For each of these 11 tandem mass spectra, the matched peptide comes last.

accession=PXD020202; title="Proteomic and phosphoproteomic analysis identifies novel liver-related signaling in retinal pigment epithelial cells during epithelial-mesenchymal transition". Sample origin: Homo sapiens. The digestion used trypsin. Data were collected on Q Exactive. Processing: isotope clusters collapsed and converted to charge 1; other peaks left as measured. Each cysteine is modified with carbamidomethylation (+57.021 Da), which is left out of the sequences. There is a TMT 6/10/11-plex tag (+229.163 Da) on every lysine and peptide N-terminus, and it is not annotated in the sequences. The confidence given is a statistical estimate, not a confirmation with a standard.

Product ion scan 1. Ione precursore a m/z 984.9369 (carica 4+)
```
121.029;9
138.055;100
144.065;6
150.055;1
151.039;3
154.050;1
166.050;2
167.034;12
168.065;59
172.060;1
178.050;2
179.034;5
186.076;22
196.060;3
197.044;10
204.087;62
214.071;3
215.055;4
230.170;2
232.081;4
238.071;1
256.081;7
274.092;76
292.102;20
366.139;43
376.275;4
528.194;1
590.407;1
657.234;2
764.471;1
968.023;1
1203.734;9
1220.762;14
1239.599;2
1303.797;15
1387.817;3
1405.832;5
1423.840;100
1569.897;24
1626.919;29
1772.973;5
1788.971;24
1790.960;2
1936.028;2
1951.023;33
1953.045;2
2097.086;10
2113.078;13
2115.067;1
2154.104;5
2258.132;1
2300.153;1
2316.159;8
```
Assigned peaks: 138.06 = oxonium HexNAc fragment, 1423.84 = Y1, 274.09 = oxonium NeuAc-H2O, 204.09 = oxonium HexNAc, 168.07 = oxonium HexNAc-2H2O, 366.14 = oxonium HexHexNAc, 1951.02 = Y4, 1626.92 = Y2, 1569.90 = Y1+Fuc, 1788.97 = Y3, 186.08 = oxonium HexNAc-H2O, 292.10 = oxonium NeuAc, 1220.76 = Y0, 2113.08 = Y5, 144.07 = oxonium HexNAc fragment, 1772.97 = Y2+Fuc, 376.28 = y(1), 230.17 = cleaved tag, 657.23 = oxonium HexHexNAcNeuAc, 528.19 = oxonium Hex2HexNAc, 764.47 = y(5), 590.41 = y(3)
Shortlist:
1) LN[Glycan:HexNAc5Hex6Fuc1NeuAc2]SSTIK (confidence 0.90)
Bonds covered: 3 of 6
Protein match: Lysosome-associated membrane glycoprotein 2 (LAMP2, P13473)
Taxon: Homo sapiens

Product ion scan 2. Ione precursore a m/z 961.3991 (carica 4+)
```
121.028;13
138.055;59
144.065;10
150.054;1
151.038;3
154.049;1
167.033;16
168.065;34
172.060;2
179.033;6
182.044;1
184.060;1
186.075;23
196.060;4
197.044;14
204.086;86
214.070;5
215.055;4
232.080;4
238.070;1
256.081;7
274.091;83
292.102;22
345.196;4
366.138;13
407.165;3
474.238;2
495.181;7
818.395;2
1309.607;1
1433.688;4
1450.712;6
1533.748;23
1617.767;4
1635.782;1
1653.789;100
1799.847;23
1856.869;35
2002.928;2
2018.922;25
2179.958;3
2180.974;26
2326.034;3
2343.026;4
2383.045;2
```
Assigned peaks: 1653.79 = Y1, 204.09 = oxonium HexNAc, 274.09 = oxonium NeuAc-H2O, 138.06 = oxonium HexNAc fragment, 1856.87 = Y2, 168.07 = oxonium HexNAc-2H2O, 2180.97 = Y4, 2018.92 = Y3, 1799.85 = Y1+Fuc, 186.08 = oxonium HexNAc-H2O, 292.10 = oxonium NeuAc, 366.14 = oxonium HexHexNAc, 144.07 = oxonium HexNAc fragment, 1450.71 = Y0, 2343.03 = Y5, 345.20 = b(1), 2002.93 = Y2+Fuc, 474.24 = b(2)
Shortlist:
1) DEGLCSAN[Glycan:HexNAc5Hex4Fuc1NeuAc2]VTR (confidence 0.90)
Bonds covered: 2 of 10
Protein match: Tissue factor pathway inhibitor 2 (TFPI2, P48307)
Taxon: Homo sapiens

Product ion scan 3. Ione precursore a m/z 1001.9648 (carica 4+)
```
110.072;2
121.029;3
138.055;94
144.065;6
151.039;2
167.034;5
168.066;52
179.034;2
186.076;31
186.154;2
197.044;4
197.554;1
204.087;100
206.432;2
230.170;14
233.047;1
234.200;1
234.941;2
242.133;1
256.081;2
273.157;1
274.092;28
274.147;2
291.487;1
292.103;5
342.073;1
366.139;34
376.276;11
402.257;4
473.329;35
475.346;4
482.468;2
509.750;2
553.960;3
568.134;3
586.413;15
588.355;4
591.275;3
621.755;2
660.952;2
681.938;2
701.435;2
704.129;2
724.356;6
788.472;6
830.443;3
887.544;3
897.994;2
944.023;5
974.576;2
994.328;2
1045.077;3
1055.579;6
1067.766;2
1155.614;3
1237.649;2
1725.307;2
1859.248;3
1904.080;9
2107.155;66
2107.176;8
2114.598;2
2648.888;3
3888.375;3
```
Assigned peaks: 204.09 = oxonium HexNAc, 138.06 = oxonium HexNAc fragment, 2107.16 = Y1, 168.07 = oxonium HexNAc-2H2O, 473.33 = y(2), 366.14 = oxonium HexHexNAc, 186.08 = oxonium HexNAc-H2O, 274.09 = oxonium NeuAc-H2O, 586.41 = y(3), 230.17 = cleaved tag, 376.28 = y(1), 1904.08 = Y0, 788.47 = y(5), 144.07 = oxonium HexNAc fragment, 292.10 = oxonium NeuAc, 402.26 = b(2), 588.36 = b(4), 887.54 = y(6), 1155.61 = Y2++, 974.58 = y(7), 701.44 = b(5)
Shortlist:
1) ATVSINDSVSDLPK carrying about 2101 Da of N-glycan of unsettled composition (confidence 0.90)

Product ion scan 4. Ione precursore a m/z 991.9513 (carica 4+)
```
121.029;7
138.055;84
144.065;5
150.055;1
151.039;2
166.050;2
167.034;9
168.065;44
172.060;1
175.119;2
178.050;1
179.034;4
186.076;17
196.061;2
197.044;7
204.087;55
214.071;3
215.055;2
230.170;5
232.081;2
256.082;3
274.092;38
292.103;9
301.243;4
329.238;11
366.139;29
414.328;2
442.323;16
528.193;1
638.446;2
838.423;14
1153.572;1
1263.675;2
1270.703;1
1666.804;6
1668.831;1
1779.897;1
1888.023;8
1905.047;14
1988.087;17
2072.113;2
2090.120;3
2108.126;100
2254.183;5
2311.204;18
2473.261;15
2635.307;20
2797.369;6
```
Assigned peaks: 2108.13 = Y1, 138.06 = oxonium HexNAc fragment, 204.09 = oxonium HexNAc, 168.07 = oxonium HexNAc-2H2O, 274.09 = oxonium NeuAc-H2O, 366.14 = oxonium HexHexNAc, 2635.31 = Y4, 2311.20 = Y2, 186.08 = oxonium HexNAc-H2O, 442.32 = b(2), 2473.26 = Y3, 838.42 = y(6), 1905.05 = Y0, 329.24 = b(1), 292.10 = oxonium NeuAc, 2797.37 = Y5, 144.07 = oxonium HexNAc fragment, 2254.18 = Y1+Fuc, 230.17 = cleaved tag, 301.24 = a(1), 414.33 = a(2), 175.12 = y(1), 638.45 = b(4), 528.19 = oxonium Hex2HexNAc, 1153.57 = y(9)
Shortlist:
1) VLPVN[Glycan:HexNAc4Hex5Fuc1NeuAc1]VTDYCQLVR (confidence 0.90)
Bonds covered: 6 of 13
Protein match: Fibrillin-1 (FBN1, P35555)
Taxon: Homo sapiens

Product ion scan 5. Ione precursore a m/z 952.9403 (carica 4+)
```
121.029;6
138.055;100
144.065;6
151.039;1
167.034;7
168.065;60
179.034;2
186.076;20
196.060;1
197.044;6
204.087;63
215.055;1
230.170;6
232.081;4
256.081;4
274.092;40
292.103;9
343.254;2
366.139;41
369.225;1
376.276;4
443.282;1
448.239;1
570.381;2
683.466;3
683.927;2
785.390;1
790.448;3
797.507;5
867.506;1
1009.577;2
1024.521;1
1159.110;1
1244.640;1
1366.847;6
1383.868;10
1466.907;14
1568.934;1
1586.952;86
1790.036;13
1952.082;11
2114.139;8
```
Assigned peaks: 138.06 = oxonium HexNAc fragment, 1586.95 = Y1, 204.09 = oxonium HexNAc, 168.07 = oxonium HexNAc-2H2O, 366.14 = oxonium HexHexNAc, 274.09 = oxonium NeuAc-H2O, 186.08 = oxonium HexNAc-H2O, 1790.04 = Y2, 1952.08 = Y3, 1383.87 = Y0, 292.10 = oxonium NeuAc, 2114.14 = Y4, 230.17 = cleaved tag, 144.07 = oxonium HexNAc fragment, 797.51 = b(5), 376.28 = y(1), 683.47 = b(4), 343.25 = b(1), 570.38 = b(3)
Shortlist:
1) LLNINPNK plus an N-glycan near 2425 Da; its composition is open (confidence 0.90)

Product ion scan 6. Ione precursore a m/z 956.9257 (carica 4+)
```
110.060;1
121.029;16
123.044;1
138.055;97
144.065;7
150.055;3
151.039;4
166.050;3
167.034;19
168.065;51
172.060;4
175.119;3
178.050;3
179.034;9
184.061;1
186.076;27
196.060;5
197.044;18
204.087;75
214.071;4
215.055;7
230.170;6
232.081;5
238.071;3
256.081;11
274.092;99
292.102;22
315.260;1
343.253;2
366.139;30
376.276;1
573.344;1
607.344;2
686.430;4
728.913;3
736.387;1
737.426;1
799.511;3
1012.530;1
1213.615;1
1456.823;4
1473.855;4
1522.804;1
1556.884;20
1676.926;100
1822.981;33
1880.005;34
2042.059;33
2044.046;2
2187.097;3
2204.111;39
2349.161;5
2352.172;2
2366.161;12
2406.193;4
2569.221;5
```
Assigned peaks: 1676.93 = Y1, 274.09 = oxonium NeuAc-H2O, 138.06 = oxonium HexNAc fragment, 204.09 = oxonium HexNAc, 168.07 = oxonium HexNAc-2H2O, 2204.11 = Y4, 1880.01 = Y2, 1822.98 = Y1+Fuc, 2042.06 = Y3, 366.14 = oxonium HexHexNAc, 186.08 = oxonium HexNAc-H2O, 292.10 = oxonium NeuAc, 2366.16 = Y5, 144.07 = oxonium HexNAc fragment, 230.17 = cleaved tag, 1473.86 = Y0, 686.43 = b(4), 799.51 = b(5), 175.12 = y(1), 343.25 = b(1), 315.26 = a(1), 737.43 = Y0++, 573.34 = b(3)
Shortlist:
1) IETILLN[Glycan:HexNAc4Hex5Fuc1NeuAc2]GTDR (confidence 0.90)
Bonds covered: 5 of 10
Protein match: Prolow-density lipoprotein receptor-related protein 1 (LRP1, Q07954)
Taxon: Homo sapiens

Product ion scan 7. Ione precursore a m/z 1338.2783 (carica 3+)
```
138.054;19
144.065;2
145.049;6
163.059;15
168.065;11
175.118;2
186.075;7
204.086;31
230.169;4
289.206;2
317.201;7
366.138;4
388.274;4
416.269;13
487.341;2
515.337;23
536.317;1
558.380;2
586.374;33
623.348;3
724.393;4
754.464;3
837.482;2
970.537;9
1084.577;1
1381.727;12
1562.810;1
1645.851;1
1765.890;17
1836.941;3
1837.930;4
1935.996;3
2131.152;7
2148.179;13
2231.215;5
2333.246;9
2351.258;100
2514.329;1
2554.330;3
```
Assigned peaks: 2351.26 = Y1, 586.37 = b(4), 204.09 = oxonium HexNAc, 515.34 = b(3), 138.05 = oxonium HexNAc fragment, 416.27 = b(2), 2148.18 = Y0, 168.07 = oxonium HexNAc-2H2O, 970.54 = b(8), 317.20 = b(1), 186.08 = oxonium HexNAc-H2O, 388.27 = a(2), 230.17 = cleaved tag, 366.14 = oxonium HexHexNAc, 724.39 = y(6), 2554.33 = Y2, 754.46 = b(6), 623.35 = y(5), 487.34 = a(3), 558.38 = a(4), 175.12 = y(1), 837.48 = y(7), 289.21 = a(1), 144.07 = oxonium HexNAc fragment, 1562.81 = y(15), 536.32 = y(4), 1084.58 = b(10)
Shortlist:
1) SVVAPATDGGLN[Glycan:HexNAc2Hex9]LTSTFLR (confidence 0.90)
Bonds covered: 12 of 18
Protein match: Prostaglandin-H2 D-isomerase (PTGDS, P41222)
Taxon: Homo sapiens

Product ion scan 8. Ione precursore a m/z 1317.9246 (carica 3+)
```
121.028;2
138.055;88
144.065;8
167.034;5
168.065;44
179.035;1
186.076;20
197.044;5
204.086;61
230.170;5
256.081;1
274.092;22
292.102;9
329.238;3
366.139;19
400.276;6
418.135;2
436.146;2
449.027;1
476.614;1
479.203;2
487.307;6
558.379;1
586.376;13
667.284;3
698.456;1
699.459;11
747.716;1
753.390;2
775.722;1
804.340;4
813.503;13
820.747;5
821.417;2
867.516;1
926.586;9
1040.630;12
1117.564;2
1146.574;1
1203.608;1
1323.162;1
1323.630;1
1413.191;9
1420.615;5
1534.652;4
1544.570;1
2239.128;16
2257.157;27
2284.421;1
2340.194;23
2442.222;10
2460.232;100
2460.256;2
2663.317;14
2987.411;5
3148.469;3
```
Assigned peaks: 2460.23 = Y1, 138.06 = oxonium HexNAc fragment, 204.09 = oxonium HexNAc, 168.07 = oxonium HexNAc-2H2O, 2257.16 = Y0, 274.09 = oxonium NeuAc-H2O, 186.08 = oxonium HexNAc-H2O, 366.14 = oxonium HexHexNAc, 2663.32 = Y2, 586.38 = b(4), 813.50 = b(6), 1040.63 = b(8), 699.46 = b(5), 1413.19 = Y3++, 292.10 = oxonium NeuAc, 926.59 = b(7), 144.07 = oxonium HexNAc fragment, 400.28 = b(2), 487.31 = b(3), 2987.41 = Y4, 230.17 = cleaved tag, 820.75 = Y1+++, 804.34 = y(7), 667.28 = y(6), 329.24 = b(1), 479.20 = y(4), 558.38 = a(4)
Shortlist:
1) VASVININPNTTHSTGSCR, glycosylated (about 1695 Da of glycan, composition uncertain) (confidence 0.90)

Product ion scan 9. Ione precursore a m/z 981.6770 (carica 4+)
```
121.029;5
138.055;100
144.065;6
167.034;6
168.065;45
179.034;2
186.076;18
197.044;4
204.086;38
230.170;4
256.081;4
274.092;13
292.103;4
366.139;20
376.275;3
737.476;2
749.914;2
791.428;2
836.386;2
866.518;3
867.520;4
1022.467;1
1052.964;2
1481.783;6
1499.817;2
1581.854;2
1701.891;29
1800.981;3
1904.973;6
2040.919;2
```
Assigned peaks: 138.06 = oxonium HexNAc fragment, 168.07 = oxonium HexNAc-2H2O, 204.09 = oxonium HexNAc, 1701.89 = Y1, 366.14 = oxonium HexHexNAc, 186.08 = oxonium HexNAc-H2O, 274.09 = oxonium NeuAc-H2O, 1904.97 = Y2, 144.07 = oxonium HexNAc fragment, 230.17 = cleaved tag, 292.10 = oxonium NeuAc, 376.28 = y(1), 866.52 = y(5), 737.48 = y(4), 749.91 = Y0++
Shortlist:
1) NSSDETFLK, glycosylated (about 2425 Da of glycan, composition uncertain) (confidence 0.90)

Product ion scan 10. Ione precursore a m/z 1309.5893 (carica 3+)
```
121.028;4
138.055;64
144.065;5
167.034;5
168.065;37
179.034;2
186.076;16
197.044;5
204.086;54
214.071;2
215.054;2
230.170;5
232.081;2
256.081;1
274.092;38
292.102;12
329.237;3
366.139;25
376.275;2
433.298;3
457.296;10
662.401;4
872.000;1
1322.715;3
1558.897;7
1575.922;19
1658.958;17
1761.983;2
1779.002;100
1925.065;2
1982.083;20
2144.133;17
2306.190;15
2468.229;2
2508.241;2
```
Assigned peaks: 1779.00 = Y1, 138.06 = oxonium HexNAc fragment, 204.09 = oxonium HexNAc, 274.09 = oxonium NeuAc-H2O, 168.07 = oxonium HexNAc-2H2O, 366.14 = oxonium HexHexNAc, 1982.08 = Y2, 1575.92 = Y0, 2144.13 = Y3, 186.08 = oxonium HexNAc-H2O, 2306.19 = Y4, 292.10 = oxonium NeuAc, 457.30 = b(2), 144.07 = oxonium HexNAc fragment, 230.17 = cleaved tag, 662.40 = y(4), 329.24 = b(1), 433.30 = y(2), 1925.07 = Y1+Fuc, 2468.23 = Y5, 376.28 = y(1)
Shortlist:
1) VQPFN[Glycan:HexNAc4Hex5Fuc1NeuAc2]VTQGK (confidence 0.90)
Bonds covered: 5 of 9
Protein match: Lysosome-associated membrane glycoprotein 2 (LAMP2, P13473)
Taxon: Homo sapiens

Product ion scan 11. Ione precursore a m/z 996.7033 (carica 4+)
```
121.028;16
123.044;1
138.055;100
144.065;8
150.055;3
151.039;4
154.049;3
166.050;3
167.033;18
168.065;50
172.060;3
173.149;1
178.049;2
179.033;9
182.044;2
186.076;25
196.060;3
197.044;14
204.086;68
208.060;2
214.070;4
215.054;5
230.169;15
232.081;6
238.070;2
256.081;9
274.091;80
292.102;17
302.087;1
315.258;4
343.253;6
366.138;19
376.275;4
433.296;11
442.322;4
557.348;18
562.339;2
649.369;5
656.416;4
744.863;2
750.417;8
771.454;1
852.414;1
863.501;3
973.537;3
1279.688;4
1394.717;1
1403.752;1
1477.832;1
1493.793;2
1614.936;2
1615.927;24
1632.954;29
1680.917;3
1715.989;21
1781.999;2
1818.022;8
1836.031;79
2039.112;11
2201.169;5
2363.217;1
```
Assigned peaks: 138.06 = oxonium HexNAc fragment, 274.09 = oxonium NeuAc-H2O, 1836.03 = Y1, 204.09 = oxonium HexNAc, 168.07 = oxonium HexNAc-2H2O, 1632.95 = Y0, 186.08 = oxonium HexNAc-H2O, 366.14 = oxonium HexHexNAc, 557.35 = b(3), 292.10 = oxonium NeuAc, 230.17 = cleaved tag, 433.30 = y(2), 2039.11 = Y2, 750.42 = y(5), 144.07 = oxonium HexNAc fragment, 343.25 = b(1), 2201.17 = Y3, 649.37 = y(4), 315.26 = a(1), 376.28 = y(1), 656.42 = b(4), 442.32 = b(2), 863.50 = y(6), 562.34 = y(3), 2363.22 = Y4
Shortlist:
1) IVDVNLTSEGK with an N-glycan of about 2351 Da, composition not settled (confidence 0.90)